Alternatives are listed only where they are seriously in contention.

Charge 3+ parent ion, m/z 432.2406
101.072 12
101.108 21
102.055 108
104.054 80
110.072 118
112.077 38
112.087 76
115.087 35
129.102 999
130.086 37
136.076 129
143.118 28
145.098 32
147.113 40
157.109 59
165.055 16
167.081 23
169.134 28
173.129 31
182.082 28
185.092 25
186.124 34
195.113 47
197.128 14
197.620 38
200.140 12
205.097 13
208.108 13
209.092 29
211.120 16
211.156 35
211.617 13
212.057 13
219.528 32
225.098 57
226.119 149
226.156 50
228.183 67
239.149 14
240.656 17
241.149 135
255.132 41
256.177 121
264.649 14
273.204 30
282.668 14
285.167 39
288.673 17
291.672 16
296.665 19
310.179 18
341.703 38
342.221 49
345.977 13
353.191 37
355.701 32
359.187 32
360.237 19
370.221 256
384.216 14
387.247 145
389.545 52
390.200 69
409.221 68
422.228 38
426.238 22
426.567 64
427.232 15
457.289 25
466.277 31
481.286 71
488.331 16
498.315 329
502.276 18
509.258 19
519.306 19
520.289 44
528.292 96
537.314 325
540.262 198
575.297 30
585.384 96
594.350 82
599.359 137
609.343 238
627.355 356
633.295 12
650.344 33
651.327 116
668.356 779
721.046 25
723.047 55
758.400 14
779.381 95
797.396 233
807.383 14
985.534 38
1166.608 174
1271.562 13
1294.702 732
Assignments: y1 +K = 147.113; y2 +Y = 310.179; y3 +R = 466.277; y4 +A = 537.314; y5 +M = 668.356; y6 +E = 797.396; b2 +RV = 256.177; b3 +N = 370.221; b4 +K = 498.315; b5 +E = 627.355; b6 +M = 758.400; b8 +AR = 985.534; y1-H2O = 129.102; y1-NH3 = 130.086; y4-H2O = 519.306; y4-NH3 = 520.289; y5-NH3 = 651.327; y6-H2O = 779.381; y6-H2O++ = 390.200; b2-NH3 = 239.149; b3-NH3 = 353.191; b4-NH3 = 481.286; b4-H2O++ = 240.656; b4-NH3++ = 241.149; b5-H2O = 609.343; a2 = 228.183; a3 = 342.221; a5 = 599.359; parent-H2O+++ = 426.238; parent-NH3+++ = 426.567; parent = 1294.702; internal MAR = 359.187; imm K = 101.108; imm E = 102.055; imm M = 104.054; imm R-NH3 = 112.087; imm Y = 136.076
Top hit: RVNKEMARYK, confident
Precursor error: +1.8 ppm
Intensity explained: 70%
Protein: Histone RNA hairpin-binding protein (SLBP, Q14493)
Species: Homo sapiens
Residues the ladder does not order: R1-V2

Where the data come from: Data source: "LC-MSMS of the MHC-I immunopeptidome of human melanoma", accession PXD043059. This one is from Homo sapiens. Conditions of this sample: extract: MHC class I immunoprecipitated peptides. No protease digestion was performed before the peptides were measured. Mass spectrometer: orbitrap.